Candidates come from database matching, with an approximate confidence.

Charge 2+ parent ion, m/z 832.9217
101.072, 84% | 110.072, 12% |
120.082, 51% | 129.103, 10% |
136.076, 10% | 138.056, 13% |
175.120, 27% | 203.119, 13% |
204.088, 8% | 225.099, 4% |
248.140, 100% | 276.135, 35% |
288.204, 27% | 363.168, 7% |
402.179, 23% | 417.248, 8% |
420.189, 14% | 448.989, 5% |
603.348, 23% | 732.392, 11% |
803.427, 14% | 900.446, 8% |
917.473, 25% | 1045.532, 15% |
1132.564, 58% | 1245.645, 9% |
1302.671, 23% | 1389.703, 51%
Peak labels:
175.12  y1 +R
288.20  y2 +L
417.25  y3 +E
603.35  y5 +SV
732.39  y6 +E
803.43  y7 +A
917.47  y8 +N
1045.53  y9 +Q
1132.56  y10 +S
1245.65  y11 +L
1302.67  y12 +G
1389.70  y13 +S
276.14  b2 +[Carbamidomethyl]-AF
363.17  b3 +S
420.19  b4 +G
900.45  y8-17
402.18  b4-18
101.07  a1
248.14  a2
120.08  F immonium
ID: [Carbamidomethyl]-AFSGLSQNAESVELR
Estimated probability: 65%
Close rivals: anything else (35%)

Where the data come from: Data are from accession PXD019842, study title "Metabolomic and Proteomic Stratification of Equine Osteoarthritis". The sample comes from Equus caballus. Sample details: material: synovial fluid; extract: ProteoMiner depleted. Digested with trypsin. Instrument = Q Exactive.